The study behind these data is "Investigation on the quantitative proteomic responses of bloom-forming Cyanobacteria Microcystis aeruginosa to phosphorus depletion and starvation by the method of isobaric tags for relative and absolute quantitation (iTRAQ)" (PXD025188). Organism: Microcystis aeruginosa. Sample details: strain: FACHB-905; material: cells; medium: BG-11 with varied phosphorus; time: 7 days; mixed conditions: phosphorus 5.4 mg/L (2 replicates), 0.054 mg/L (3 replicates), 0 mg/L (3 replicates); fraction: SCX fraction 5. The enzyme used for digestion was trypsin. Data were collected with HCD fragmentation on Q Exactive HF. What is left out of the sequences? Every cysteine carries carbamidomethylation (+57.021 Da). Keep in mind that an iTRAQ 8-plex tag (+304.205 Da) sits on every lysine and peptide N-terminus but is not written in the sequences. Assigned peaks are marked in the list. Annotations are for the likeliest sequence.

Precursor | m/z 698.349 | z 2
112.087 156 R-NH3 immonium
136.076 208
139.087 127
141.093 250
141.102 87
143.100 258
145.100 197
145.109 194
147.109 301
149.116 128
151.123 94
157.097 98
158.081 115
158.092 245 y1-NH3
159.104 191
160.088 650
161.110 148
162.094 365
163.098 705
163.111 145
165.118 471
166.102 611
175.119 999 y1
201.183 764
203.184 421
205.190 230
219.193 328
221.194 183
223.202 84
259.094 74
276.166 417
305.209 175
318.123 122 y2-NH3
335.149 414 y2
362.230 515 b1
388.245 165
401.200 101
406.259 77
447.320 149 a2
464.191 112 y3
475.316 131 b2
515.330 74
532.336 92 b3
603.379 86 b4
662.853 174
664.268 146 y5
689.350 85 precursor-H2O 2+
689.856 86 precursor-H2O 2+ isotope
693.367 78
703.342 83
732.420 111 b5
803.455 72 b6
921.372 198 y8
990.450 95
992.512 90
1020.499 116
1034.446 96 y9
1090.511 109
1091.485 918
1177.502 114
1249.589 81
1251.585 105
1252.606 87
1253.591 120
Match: GLGAEAQ(+0.98)ECR
Certainty: confident, 99%
Other possibilities: none close
Monoisotopic mass: 1394.6767 Da
Intensity explained: 26%
Backbone bonds with an ion: 9 of 9
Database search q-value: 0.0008
Protein match: Phycobiliprotein ApcE (apcE, B0JW16)
Residues: 408-417
Taxon: Microcystis aeruginosa
Neutral mass: 1394.683 Da
Residues whose order the peaks leave open: none